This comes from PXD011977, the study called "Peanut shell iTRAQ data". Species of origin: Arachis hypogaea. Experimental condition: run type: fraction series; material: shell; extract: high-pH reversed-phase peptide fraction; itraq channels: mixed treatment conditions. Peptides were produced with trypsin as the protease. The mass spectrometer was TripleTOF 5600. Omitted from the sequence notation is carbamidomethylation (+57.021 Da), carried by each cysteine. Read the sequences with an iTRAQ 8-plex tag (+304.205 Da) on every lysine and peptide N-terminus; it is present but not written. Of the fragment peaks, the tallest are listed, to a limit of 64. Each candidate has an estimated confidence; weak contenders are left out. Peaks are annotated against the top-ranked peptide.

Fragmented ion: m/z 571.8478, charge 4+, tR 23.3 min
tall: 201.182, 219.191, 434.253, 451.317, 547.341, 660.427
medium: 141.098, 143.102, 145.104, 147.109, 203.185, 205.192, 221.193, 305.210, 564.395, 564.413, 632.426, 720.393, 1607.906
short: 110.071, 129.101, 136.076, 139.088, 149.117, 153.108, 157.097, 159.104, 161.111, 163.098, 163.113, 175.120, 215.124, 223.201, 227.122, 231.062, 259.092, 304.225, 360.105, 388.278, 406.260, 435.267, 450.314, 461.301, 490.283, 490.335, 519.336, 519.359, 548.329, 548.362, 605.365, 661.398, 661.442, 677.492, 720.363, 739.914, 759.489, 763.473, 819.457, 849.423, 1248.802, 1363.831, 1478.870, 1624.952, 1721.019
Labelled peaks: 451.317 y1, 564.395 y2, 677.492 y3, 1624.952 y9, 435.267 y10⁴⁺, 434.253 b1, 547.341 b2, 660.427 b3, 759.489 b4, 1248.802 b6, 1363.831 b7, 1478.870 b8, 1607.906 b9, 1721.019 b10, 406.260 a1, 519.336 a2, 632.426 a3, 129.101 int. VG-CO, 157.097 int. VG, 231.062 int. DD, 360.105 int. DDE, 305.210 tag ion
Peptide: ELLVGKDDELLK [confident]
Mods: only the fixed ones | Molecular formula: C82[13C]21H178N23[15N]3O30 | Calculated mass: 2283.3818 Da | Precursor error: -8.6 ppm | Backbone bonds with an ion: 10 of 11 | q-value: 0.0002 | Protein: NAD(P)-binding domain-containing protein (Ahy_A04g019770, A0A445DGI7) | Order not shown by the fragments: G5-K6